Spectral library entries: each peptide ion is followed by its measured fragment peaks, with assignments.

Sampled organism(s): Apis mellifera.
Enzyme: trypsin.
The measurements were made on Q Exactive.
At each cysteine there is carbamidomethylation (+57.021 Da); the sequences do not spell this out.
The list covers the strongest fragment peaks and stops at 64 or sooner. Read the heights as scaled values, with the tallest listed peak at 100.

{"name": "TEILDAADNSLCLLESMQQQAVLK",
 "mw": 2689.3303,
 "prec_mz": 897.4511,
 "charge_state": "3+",
 "mz_values": [110.072, 120.081, 129.102, 130.086, 133.043, 136.076, 147.113, 175.118, 203.102, 231.097, 240.098, 257.123, 260.196, 270.144, 284.087, 285.133, 289.161, 341.108, 343.123, 344.181, 359.266, 386.203, 402.245, 410.204, 412.145, 413.197, 414.163, 430.304, 439.197, 554.274, 558.352, 615.359, 641.302, 686.415, 702.390, 703.384, 745.386, 754.383, 794.404, 797.435, 801.458, 802.451, 814.470, 914.535, 945.524, 957.461, 1012.459, 1030.452, 1032.546, 1042.590, 1104.516, 1161.594, 1162.582, 1170.659, 1171.640, 1212.585, 1268.548, 1274.657, 1286.551, 1292.611, 1326.742, 1525.828, 1774.956, 1792.990],
 "intensity_values": [28.0, 23.4, 38.1, 24.3, 20.5, 27.9, 41.3, 26.4, 20.7, 95.3, 12.8, 19.9, 45.5, 20.9, 13.2, 13.2, 18.5, 63.9, 18.7, 48.7, 22.4, 21.0, 16.3, 24.5, 49.6, 12.8, 14.7, 23.6, 15.9, 20.8, 20.3, 33.7, 21.0, 22.0, 55.5, 21.4, 13.9, 29.4, 16.0, 15.4, 75.6, 20.7, 31.8, 21.7, 25.5, 31.9, 17.7, 25.6, 76.4, 12.6, 14.9, 45.5, 23.1, 30.1, 19.8, 16.7, 14.2, 25.6, 13.8, 33.2, 53.9, 29.1, 20.8, 100.0],
 "annotation": ["", "", "y1-H2O", "y1-NH3", "imm(C(cam))", "", "y1", "", "a2", "b2", "", "", "y2", "", "", "", "", "", "", "b3", "y3", "", "", "", "", "", "", "y4", "", "b5-H2O", "y5", "", "", "y6", "", "", "", "", "", "", "", "", "y7", "", "y8", "", "b10-H2O", "b10", "y9", "", "", "y10", "", "", "", "", "", "y11", "b12-NH3", "", "", "", "", ""]}
Certainty: very high

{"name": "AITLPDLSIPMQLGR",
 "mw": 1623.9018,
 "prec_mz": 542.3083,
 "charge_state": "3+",
 "mz_values": [120.081, 129.102, 136.076, 153.102, 157.134, 175.118, 185.092, 185.128, 187.144, 197.128, 201.105, 201.124, 213.087, 215.138, 229.100, 232.140, 242.150, 242.186, 268.165, 286.175, 326.170, 345.224, 353.255, 355.195, 357.159, 381.250, 395.192, 413.203, 450.274, 455.272, 456.257, 473.282, 508.276, 604.323, 680.359, 684.354, 701.375, 793.439, 814.452, 901.486, 1014.570, 1226.644, 1227.663],
 "intensity_values": [2.0, 2.7, 2.0, 5.2, 16.3, 3.1, 1.6, 5.9, 4.1, 1.4, 5.1, 1.1, 12.0, 1.7, 2.8, 2.1, 1.4, 1.3, 8.6, 5.9, 8.9, 3.7, 1.5, 1.4, 7.2, 2.9, 13.2, 4.0, 2.6, 1.7, 3.2, 13.5, 2.2, 16.4, 2.7, 3.8, 100.0, 1.0, 4.5, 6.2, 3.1, 2.6, 1.1],
 "annotation": ["", "", "", "", "a2", "y1", "internal PD-CO", "b2", "internal IT-CO", "internal IT-H2O", "internal PM-CO", "internal LS", "internal PD", "internal IT", "internal PM", "y2", "internal QL", "", "b3-H2O", "b3", "internal LPD", "y3", "", "", "internal PMQ", "b4-H2O", "", "internal PDLS", "", "y4-H2O", "y4-NH3", "y4", "", "y5", "", "y6-NH3", "y6", "b8-H2O", "y7", "y8", "y9", "y11", ""]}
Certainty: very high

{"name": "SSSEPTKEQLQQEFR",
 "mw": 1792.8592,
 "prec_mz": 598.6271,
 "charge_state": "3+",
 "mz_values": [110.071, 120.081, 129.066, 129.102, 131.118, 136.076, 147.076, 147.113, 157.061, 171.076, 171.113, 171.149, 175.072, 175.119, 183.149, 189.087, 199.071, 199.107, 199.144, 217.081, 226.082, 230.150, 240.098, 240.133, 244.093, 258.108, 272.172, 286.141, 314.170, 319.160, 322.187, 326.171, 327.202, 332.193, 431.334, 438.232, 451.229, 456.244, 529.299, 579.288, 584.303, 653.839, 665.351, 689.336, 690.324, 693.852, 697.385, 700.363, 707.347, 794.398, 813.439, 820.430, 884.473, 923.444, 931.462, 948.490, 999.512, 1059.514, 1060.506, 1077.529, 1205.618, 1306.667, 1403.715, 1541.814],
 "intensity_values": [19.9, 12.3, 33.4, 63.5, 8.0, 21.9, 31.6, 12.3, 16.8, 11.6, 14.1, 32.5, 20.8, 30.8, 9.2, 14.1, 17.5, 13.9, 11.7, 17.0, 22.6, 13.1, 12.8, 7.9, 24.2, 9.1, 14.2, 8.8, 14.5, 10.8, 33.1, 9.7, 17.8, 8.7, 9.1, 10.5, 20.4, 11.6, 32.9, 46.8, 9.1, 14.4, 10.2, 10.2, 20.0, 10.6, 10.8, 26.4, 64.3, 9.1, 13.0, 54.2, 15.0, 12.9, 18.3, 64.1, 37.2, 10.4, 10.8, 100.0, 53.2, 19.2, 77.5, 12.7],
 "annotation": ["", "imm(F)", "", "", "", "", "a2", "", "b2-H2O", "", "internal PT-CO", "", "b2", "y1", "", "internal SE-CO", "internal SE-H2O", "internal PT", "", "internal SE", "", "internal TK", "internal EQ-H2O", "", "b3-H2O", "internal EQ", "", "", "", "", "y2", "", "internal PTK", "", "", "", "y3", "internal EPTK", "", "y4", "internal PTKEQ", "y10^2", "", "y5-H2O", "y5-NH3", "y11-NH3^2", "internal PTKEQL", "", "y5", "", "", "y6", "", "", "y7-NH3", "y7", "", "y8-H2O", "y8-NH3", "y8", "y9", "y10", "y11", ""]}
Certainty: very high